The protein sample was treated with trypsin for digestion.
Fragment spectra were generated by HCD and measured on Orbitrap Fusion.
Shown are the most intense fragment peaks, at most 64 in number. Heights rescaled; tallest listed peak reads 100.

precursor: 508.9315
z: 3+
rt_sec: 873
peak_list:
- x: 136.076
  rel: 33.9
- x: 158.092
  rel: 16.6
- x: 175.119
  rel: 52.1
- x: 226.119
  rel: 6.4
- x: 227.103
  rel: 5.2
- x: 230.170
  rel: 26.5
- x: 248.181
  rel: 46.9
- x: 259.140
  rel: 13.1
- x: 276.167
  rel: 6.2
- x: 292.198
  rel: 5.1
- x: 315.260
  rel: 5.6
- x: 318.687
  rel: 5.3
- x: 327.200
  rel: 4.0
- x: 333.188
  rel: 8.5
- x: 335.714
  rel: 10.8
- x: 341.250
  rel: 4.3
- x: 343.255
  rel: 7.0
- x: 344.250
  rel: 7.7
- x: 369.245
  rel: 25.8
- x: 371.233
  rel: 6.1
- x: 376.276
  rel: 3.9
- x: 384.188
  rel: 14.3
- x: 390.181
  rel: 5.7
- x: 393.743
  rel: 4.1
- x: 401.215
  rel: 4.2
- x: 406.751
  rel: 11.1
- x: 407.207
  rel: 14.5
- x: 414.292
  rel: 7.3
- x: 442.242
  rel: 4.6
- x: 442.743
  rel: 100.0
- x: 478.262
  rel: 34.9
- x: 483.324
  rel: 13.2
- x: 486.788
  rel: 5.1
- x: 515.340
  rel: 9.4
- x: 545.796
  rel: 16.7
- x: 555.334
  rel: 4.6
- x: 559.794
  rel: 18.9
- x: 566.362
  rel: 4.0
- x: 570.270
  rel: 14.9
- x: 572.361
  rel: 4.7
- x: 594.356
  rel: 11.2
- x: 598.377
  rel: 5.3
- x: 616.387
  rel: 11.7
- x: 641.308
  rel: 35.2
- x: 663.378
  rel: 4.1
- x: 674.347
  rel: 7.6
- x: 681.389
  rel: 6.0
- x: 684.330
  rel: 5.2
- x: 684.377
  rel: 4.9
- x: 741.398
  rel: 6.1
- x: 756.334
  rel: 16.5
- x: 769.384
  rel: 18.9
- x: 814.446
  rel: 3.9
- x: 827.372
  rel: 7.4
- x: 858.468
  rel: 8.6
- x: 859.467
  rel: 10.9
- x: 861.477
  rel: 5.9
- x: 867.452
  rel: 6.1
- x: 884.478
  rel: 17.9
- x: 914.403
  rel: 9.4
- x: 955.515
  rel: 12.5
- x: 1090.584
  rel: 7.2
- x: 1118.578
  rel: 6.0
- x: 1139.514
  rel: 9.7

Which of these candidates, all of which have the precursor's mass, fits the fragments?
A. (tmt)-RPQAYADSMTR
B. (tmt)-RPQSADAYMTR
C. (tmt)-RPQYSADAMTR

(B)
b and y ions matched to peaks: 9 for A, 16 for B and 10 for C.

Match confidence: confident, 99%
Fragment matches:
b_6 2+ 442.743
y_1 175.119
y_5 641.308
b_7 2+ 478.262
imm. Y 136.076
intact tag 230.170
b_8 2+ 559.794
b_6 884.478
y_1-NH3 158.092
y_6 756.334
y_4 570.270
y_3 407.207
internal PQSA 384.188
b_2 483.324
y_2-NH3 259.140
b_7 955.515
b_3-NH3 594.356
y_10 1139.514
y_8 914.403
y_7 827.372
a_8 1090.584
internal PQ 226.119
y_2 276.167
b_6-NH3 867.452
b_4-NH3 681.389
b_8 1118.578
y_3-NH3 390.181